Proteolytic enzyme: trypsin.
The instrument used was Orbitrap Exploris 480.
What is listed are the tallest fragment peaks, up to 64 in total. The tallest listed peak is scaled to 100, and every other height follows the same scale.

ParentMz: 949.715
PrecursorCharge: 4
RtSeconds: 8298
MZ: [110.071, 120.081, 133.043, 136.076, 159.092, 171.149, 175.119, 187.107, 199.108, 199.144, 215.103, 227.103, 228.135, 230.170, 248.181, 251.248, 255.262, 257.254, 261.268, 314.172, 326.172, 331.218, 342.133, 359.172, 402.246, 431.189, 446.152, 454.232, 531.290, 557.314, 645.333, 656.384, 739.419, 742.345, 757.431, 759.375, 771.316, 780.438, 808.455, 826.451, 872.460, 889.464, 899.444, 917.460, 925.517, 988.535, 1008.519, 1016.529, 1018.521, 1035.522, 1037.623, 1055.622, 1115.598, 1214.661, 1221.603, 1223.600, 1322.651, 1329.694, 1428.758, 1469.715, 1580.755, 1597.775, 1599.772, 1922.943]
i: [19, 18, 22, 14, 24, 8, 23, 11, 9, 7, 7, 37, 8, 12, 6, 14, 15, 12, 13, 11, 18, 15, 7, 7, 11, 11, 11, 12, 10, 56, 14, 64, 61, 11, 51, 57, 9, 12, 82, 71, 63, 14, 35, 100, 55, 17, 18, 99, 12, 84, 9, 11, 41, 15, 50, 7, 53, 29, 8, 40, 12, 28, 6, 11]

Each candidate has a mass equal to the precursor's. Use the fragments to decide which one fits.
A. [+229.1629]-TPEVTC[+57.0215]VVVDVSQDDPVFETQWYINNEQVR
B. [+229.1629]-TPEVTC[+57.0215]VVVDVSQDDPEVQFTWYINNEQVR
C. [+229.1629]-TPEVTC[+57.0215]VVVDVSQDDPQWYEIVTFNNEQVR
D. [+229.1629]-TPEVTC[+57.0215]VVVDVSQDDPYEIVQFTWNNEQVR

[+229.1629]-TPEVTC[+57.0215]VVVDVSQDDPEVQFTWYINNEQVR, listed as B.

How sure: 99%
Ion assignments: 175.119 = y1 +R | 402.246 = y3 +QV | 531.290 = y4 +E | 645.333 = y5 +N | 759.375 = y6 +N | 872.460 = y7 +I | 1035.522 = y8 +Y | 1221.603 = y9 +W | 1322.651 = y10 +T | 1469.715 = y11 +F | 1597.775 = y12 +Q | 1922.943 = y15 +PEV | 331.218 = b1 +[+229.1629]-T | 557.314 = b3 +PE | 656.384 = b4 +V | 757.431 = b5 +T | 917.460 = b6 +C[+57.0215] | 1016.529 = b7 +V | 1115.598 = b8 +V | 1214.661 = b9 +V | 1329.694 = b10 +D | 1428.758 = b11 +V | 742.345 = y6-NH3 | 1580.755 = y12-NH3 | 739.419 = b5-H2O | 899.444 = b6-H2O | 889.464 = a6 | 988.535 = a7 | 171.149 = int(VV-CO) | 187.107 = int(VS) | 199.108 = int(PE-CO) | 199.144 = int(VV) | 215.103 = int(VD) | 227.103 = int(PE) | 228.135 = int(VQ) | 314.172 = int(VVD) | 326.172 = int(PEV) | 342.133 = int(DPE) | 359.172 = int(C[+57.0215]VV) | 446.152 = int(SQDD) | 454.232 = int(PEVQ) | 120.081 = imm F | 133.043 = imm C(cam) | 136.076 = imm Y | 159.092 = imm W | 230.170 = intact tag